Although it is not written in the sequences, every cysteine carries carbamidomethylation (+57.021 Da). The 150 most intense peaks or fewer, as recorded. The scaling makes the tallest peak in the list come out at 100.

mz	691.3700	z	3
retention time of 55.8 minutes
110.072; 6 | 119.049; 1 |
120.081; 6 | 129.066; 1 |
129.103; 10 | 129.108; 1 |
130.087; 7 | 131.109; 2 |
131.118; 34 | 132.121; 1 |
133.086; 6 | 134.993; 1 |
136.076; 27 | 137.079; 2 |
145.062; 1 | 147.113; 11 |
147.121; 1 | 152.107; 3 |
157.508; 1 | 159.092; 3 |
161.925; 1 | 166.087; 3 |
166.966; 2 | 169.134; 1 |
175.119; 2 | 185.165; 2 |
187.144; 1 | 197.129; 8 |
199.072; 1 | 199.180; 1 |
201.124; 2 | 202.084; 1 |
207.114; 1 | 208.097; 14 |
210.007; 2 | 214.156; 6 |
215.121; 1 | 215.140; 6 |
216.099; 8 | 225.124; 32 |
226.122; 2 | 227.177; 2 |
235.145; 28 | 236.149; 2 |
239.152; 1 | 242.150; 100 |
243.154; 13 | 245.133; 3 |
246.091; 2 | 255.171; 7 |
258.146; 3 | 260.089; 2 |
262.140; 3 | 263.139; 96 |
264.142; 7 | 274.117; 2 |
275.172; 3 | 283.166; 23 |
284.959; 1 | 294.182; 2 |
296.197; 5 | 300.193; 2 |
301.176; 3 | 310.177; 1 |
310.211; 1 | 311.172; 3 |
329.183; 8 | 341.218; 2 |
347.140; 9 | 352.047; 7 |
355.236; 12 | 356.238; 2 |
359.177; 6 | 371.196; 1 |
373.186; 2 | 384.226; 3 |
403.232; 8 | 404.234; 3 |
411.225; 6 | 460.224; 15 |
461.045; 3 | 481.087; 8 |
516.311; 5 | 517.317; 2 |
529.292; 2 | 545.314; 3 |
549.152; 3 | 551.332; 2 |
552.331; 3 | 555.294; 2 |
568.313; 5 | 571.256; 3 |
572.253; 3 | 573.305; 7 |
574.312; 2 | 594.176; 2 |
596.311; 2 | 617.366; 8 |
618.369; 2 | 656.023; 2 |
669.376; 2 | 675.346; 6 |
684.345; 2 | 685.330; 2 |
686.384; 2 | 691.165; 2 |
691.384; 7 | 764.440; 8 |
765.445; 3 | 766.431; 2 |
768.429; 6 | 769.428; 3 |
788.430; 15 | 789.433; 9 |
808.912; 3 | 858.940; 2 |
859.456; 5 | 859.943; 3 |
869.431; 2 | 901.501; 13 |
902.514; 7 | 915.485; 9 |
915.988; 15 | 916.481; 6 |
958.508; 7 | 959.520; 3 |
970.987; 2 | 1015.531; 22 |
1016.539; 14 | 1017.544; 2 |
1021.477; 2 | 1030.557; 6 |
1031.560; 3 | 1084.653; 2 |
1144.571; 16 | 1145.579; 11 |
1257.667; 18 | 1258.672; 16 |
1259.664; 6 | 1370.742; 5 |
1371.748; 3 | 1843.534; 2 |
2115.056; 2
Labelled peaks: y(1) +K = 147.113 | y(2) +Q = 275.172 | y(4) +GA = 403.232 | y(5) +L = 516.311 | y(6) +T = 617.366 | y(7) +F = 764.440 | y(8) +H = 901.501 | y(9) +G = 958.508 | y(10) +G = 1015.531 | y(11) +E = 1144.571 | y(12) +I = 1257.667 | y(13) +I = 1370.742 | y(16)++ +TNM = 858.940 | y(17)++ +L = 915.485 | b(2) +LQ = 242.150 | b(3) +L = 355.236 | y(1)-H2O = 129.103 | y(1)-NH3 = 130.087 | y(2)-NH3 = 258.146 | y(3)-NH3 = 329.183 | y(18)-NH3++ = 970.987 | b(2)-NH3 = 225.124 | b(6)-NH3 = 684.345 | a(2) = 214.156 | TNM internal = 347.140 | NMI internal = 359.177 | LTNM internal = 460.224 | imm H = 110.072 | imm F = 120.081 | b(2) 13C = 243.154 | b(3) 13C = 356.238 | y(4) 13C = 404.234 | y(5) 13C = 517.317 | y(6) 13C = 618.369 | y(7) 13C = 765.445 | y(17)++ 13C = 915.988 | y(10) 13C = 1016.539 | y(10) 13C2 = 1017.544 | y(11) 13C = 1145.579 | y(12) 13C = 1258.672 | y(12) 13C2 = 1259.664 | y(13) 13C = 1371.748
Possible peptides:
* LQLTNMIIEGGHFTLGAQK at M+1, 70%
* LQLTN[+0.9840]MIIEGGHFTLGAQK, 20%
Protein match: Chromodomain-helicase-DNA-binding protein 1-like (CHD1L, Q86WJ1) | Measured neutral mass: 2071.088 Da (M+1 peak)

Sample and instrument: Organism of origin: Homo sapiens. Digestion of the proteins employed trypsin. Method used for fragmentation: HCD.